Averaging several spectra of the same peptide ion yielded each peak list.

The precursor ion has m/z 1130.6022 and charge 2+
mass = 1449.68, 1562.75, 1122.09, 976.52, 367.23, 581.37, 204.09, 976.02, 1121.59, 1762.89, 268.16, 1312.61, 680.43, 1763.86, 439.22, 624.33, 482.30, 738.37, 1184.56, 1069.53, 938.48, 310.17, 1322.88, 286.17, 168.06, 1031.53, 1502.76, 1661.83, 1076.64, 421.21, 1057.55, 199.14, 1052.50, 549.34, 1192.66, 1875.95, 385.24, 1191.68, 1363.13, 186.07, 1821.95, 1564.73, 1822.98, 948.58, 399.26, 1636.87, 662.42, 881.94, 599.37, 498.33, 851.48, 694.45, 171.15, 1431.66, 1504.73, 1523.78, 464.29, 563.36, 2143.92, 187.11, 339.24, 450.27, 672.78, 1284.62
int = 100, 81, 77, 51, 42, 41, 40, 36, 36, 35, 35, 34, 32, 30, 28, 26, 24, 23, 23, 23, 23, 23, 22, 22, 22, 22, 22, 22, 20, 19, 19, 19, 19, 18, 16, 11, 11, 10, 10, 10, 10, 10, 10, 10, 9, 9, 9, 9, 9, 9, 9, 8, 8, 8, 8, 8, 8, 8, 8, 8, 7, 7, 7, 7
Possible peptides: {"VVSVLTVLHQDW(+15.99)LNGK(+15.99)EYK": 0.99}
Chemical formula: C103H162N26O31
Share of listed intensity explained: 73%
Interpreted peaks:
- a_2, 171.15
- int. VS, 187.11
- b_2, 199.14
- b_3-18, 268.16
- b_3, 286.17
- y_2, 310.17
- b_4-18, 367.23
- b_4, 385.24
- int. VSVL, 399.26
- y_3-18, 421.21
- y_3, 439.22
- b_5, 498.33
- b_6-18, 581.37
- b_6, 599.37
- b_7-18, 680.43
- y_14^2, 881.94
- y_15^2, 938.48
- b_9, 948.58
- b_17^2, 976.02
- b_17^2 13C, 976.52
- y_17^2, 1031.53
- y_8-17, 1052.50
- b_18^2, 1057.55
- y_8, 1069.53
- b_10, 1076.64
- precursor-18^2, 1121.59
- precursor-17^2, 1122.09
- y_9, 1184.56
- b_11, 1191.68
- y_10, 1312.61
- y_11-18, 1431.66
- y_11, 1449.68
- y_12, 1562.75
- y_13, 1661.83
- y_14, 1762.89
- b_16, 1821.95
- b_16 13C, 1822.98
- y_15, 1875.95

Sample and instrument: Spectra were acquired by HCD fragmentation.